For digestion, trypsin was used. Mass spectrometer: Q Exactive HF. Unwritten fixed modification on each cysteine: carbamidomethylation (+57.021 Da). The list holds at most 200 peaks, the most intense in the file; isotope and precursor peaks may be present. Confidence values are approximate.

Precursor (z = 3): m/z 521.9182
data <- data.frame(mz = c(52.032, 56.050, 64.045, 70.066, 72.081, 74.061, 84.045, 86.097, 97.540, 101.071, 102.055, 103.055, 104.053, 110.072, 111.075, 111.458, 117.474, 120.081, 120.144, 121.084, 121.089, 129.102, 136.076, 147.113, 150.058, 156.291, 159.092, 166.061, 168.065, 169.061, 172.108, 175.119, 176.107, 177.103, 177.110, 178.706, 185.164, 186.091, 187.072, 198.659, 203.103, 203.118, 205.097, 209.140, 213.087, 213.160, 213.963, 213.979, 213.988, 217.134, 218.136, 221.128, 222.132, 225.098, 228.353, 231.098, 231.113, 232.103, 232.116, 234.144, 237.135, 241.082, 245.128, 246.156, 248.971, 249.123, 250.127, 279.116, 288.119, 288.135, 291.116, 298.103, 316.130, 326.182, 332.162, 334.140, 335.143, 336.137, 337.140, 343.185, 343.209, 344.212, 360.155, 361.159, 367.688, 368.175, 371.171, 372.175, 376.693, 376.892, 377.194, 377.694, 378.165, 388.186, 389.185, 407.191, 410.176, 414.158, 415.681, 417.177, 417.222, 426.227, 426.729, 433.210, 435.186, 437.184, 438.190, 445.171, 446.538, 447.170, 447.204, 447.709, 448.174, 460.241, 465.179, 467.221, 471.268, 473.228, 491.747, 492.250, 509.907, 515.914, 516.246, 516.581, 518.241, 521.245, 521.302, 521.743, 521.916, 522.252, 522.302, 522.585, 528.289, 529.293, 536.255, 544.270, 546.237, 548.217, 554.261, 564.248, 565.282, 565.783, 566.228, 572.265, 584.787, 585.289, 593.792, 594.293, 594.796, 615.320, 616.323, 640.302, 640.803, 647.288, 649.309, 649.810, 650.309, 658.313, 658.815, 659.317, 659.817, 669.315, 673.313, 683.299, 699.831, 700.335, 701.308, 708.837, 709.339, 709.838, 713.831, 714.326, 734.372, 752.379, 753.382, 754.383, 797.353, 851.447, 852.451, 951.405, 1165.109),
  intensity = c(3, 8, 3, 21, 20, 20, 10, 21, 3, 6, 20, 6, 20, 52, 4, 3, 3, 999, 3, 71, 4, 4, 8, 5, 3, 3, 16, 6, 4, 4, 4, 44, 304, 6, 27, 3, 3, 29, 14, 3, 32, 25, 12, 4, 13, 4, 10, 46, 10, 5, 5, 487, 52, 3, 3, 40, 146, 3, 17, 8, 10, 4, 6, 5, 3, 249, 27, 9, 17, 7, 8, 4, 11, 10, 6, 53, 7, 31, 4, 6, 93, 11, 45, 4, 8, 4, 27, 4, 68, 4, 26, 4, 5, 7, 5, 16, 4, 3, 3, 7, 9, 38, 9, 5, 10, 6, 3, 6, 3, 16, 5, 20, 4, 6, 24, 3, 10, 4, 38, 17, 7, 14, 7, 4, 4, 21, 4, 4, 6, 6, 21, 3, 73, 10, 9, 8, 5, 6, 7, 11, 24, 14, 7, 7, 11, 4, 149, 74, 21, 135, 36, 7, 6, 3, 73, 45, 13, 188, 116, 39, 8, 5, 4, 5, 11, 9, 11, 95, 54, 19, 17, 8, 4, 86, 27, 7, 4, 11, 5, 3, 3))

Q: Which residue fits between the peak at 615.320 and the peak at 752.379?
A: Measured gap 137.059 versus residue mass 137.059: a match to histidine (H).

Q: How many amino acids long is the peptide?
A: Number of residues: 14.

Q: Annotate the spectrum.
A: 70.066 (immonium P), 72.081 (immonium V), 74.061 (immonium T), 84.045 (immonium E-18), 101.071 (immonium Q), 102.055 (immonium E), 104.053 (immonium M), 110.072 (immonium H), 111.075 (immonium H M+1), 120.081 (immonium F), 121.084 (immonium F M+1), 169.061 (internal EG-18), 172.108 (y3(2+)), 175.119 (y1), 177.103 (internal GF-28), 187.072 (internal EG), 203.103 (internal TE-28), 205.097 (internal GF), 209.140 (internal VH-28), 213.087 (internal TE-18), 221.128 (a2), 222.132 (a2 M+1), 225.098 (internal HS), 231.098 (internal TE), 231.113 (b2-18), 232.103 (internal TE M+1), 232.116 (b2-18 M+1), 237.135 (internal VH), 246.156 (y2), 249.123 (b2), 250.127 (b2 M+1), 279.116 (internal FM), 288.119 (internal TEG), 316.130 (internal EGF-18), 326.182 (y3-17), 334.140 (internal EGF), 335.143 (internal EGF M+1), 336.137 (internal GFM), 337.140 (internal GFM M+1), 343.209 (y3), 344.212 (y3 M+1), 360.155 (b3-18), 361.159 (b3-18 M+1), 367.688 (y7-18(2+)), 368.175 (internal MVH), 376.693 (y7(2+)), 377.194 (y7(2+) M+1), 377.694 (y7(2+) M+2), 378.165 (b3), 407.191 (a4), 410.176 (internal HSGQ), 417.177 (b4-18), 417.222 (y8-18(2+)), 426.227 (y8(2+)), 426.729 (y8(2+) M+1), 435.186 (b4), 465.179 (internal EGFM), 471.268 (y4), 491.747 (y9(2+)), 492.250 (y9(2+) M+1), 515.914 (p-18(3+)), 516.246 (p-18(3+) M+1), 516.581 (p-18(3+) M+2), 521.916 (p(3+)), 522.252 (p(3+) M+1), 522.585 (p(3+) M+2), 528.289 (y5), 529.293 (y5 M+1), 564.248 (b5-18), 565.282 (y10(2+)), 565.783 (y10(2+) M+1), 584.787 (y11-18(2+)), 585.289 (y11-18(2+) M+1), 593.792 (y11(2+)), 594.293 (y11(2+) M+1), 594.796 (y11(2+) M+2), 615.320 (y6), 616.323 (y6 M+1), 649.309 (y12-18(2+)), 649.810 (y12-18(2+) M+1), 650.309 (y12-18(2+) M+2), 658.313 (y12(2+)), 658.815 (y12(2+) M+1), 659.317 (y12(2+) M+2), 659.817 (y12(2+) M+3), 699.831 (y13-18(2+)), 700.335 (y13-18(2+) M+1), 708.837 (y13(2+)), 709.339 (y13(2+) M+1), 709.838 (y13(2+) M+2), 734.372 (y7-18), 752.379 (y7), 753.382 (y7 M+1), 754.383 (y7 M+2), 851.447 (y8), 852.451 (y8 M+1)

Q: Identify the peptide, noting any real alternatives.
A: FTEGFMVHSGQPAR
Probability: 99%

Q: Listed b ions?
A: b2, b3 and b4.